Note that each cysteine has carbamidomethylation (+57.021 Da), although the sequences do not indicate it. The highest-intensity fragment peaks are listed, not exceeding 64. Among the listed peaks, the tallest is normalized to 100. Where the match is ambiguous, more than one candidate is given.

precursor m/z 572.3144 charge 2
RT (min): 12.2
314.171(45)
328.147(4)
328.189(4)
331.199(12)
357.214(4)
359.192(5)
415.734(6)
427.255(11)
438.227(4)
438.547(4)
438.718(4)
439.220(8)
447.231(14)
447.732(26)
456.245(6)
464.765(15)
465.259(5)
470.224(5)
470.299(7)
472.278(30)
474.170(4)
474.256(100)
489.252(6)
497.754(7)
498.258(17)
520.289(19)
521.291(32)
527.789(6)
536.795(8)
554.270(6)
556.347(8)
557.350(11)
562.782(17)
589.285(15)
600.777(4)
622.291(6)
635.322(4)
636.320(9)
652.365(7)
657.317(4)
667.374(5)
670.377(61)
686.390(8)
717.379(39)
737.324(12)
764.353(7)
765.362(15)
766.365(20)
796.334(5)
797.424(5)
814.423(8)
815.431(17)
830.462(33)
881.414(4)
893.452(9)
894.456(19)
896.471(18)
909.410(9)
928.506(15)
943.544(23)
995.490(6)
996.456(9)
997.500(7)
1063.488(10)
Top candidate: AELLKDPETK (99%)
Modified residues: none; Elemental formula: C50H86N12O18; Calculated monoisotopic mass: 1142.6183 Da; Precursor mass error: -3.5 ppm; Intensity explained: 49%; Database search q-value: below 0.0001; Order not fixed by the main ion series: P7-E8, T9-K10
Labelled peaks:
- b3, 314.171
- int(LKD), 357.214
- y6^2, 359.192
- y7^2, 415.734
- b4, 427.255
- y4-H2O, 456.245
- int(KDPE), 470.224
- int(LLKD), 470.299
- y8^2, 472.278
- y4, 474.256
- y9-H2O^2, 527.789
- y9^2, 536.795
- y5, 589.285
- b6-H2O, 652.365
- b6, 670.377
- y6, 717.379
- y7, 830.462
- b8, 896.471
- y8, 943.544

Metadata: The analysed material came from Myxococcus xanthus. The sample: material: cells; treatment: biotin 100 µM and cephalexin 35 µg/ml; time: 4 h; medium: 1% CTT liquid medium; extract: streptavidin enrichment of biotinylated proteins, on-bead tryptic digest. The peptides come from proteins digested with trypsin. The mass spectrometer used was Orbitrap Exploris 480, with HCD as the fragmentation method.